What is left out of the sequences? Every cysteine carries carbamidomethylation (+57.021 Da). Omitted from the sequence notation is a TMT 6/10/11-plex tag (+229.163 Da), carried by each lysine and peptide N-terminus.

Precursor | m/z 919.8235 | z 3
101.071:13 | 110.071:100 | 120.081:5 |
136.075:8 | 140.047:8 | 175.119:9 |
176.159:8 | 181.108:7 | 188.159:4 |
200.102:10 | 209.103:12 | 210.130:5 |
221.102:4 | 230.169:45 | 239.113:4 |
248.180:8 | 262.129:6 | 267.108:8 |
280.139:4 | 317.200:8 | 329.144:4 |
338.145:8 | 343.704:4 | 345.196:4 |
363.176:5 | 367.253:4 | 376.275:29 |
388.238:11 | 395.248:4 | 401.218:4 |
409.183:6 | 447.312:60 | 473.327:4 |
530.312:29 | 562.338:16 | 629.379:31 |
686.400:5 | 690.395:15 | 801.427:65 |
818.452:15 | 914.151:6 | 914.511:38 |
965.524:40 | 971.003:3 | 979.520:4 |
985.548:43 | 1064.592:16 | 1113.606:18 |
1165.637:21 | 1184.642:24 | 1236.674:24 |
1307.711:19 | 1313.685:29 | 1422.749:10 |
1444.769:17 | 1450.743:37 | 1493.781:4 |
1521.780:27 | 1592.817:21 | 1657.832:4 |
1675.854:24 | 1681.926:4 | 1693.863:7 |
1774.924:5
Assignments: imm H = 110.071; b7 = 801.427; y2 = 447.312; cleaved tag = 230.169; b9 = 985.548; y6 = 965.524; b8 = 914.511; b13 = 1450.743; b5 = 629.379; y1 = 376.275; b12 = 1313.685; b4 = 530.312; b14 = 1521.780; y9 = 1236.674; b16-H2O = 1675.854; b11 = 1184.642; b15 = 1592.817; y8 = 1165.637; y10 = 1307.711; b10 = 1113.606; y11 = 1444.769; y3 = 562.338; y7 = 1064.592; y4 = 690.395; y5 = 818.452; imm Q = 101.071; HA internal = 209.103; b2 = 388.238; a13 = 1422.749; AQ internal = 200.102; b1 = 317.200; EH internal = 267.108; AEH internal = 338.145; b16 = 1693.863; HA-CO internal = 181.108; AEHA internal = 409.183; precursor-NH3^3 = 914.151; b17-H2O = 1774.924; imm F = 120.081; b6 = 686.400; HAA internal = 280.139; y5-NH3^2 = 401.218; a14 = 1493.781; EH-CO internal = 239.113; QAE internal = 329.144
ID: SAAAVGDLAQAEHAATVFQQDAK [high]
PTMs: only the fixed ones
Chemical formula: C114[13C]8H195N31[15N]2O39
Theoretical neutral mass: 2756.4499 Da
Explained intensity: 91%
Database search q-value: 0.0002
Protein: Vinculin (NEMVEDRAFT_v1g211668, A7SFY1)
Position in protein: 126-148
Taxon: Nematostella vectensis
Measured neutral mass: 2756.449 Da
Order taken from the database: none

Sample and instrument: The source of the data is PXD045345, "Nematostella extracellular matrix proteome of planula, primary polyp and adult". The sample was prepared from Nematostella vectensis. Protease for the digest: trypsin. Instrument of acquisition: Q Exactive.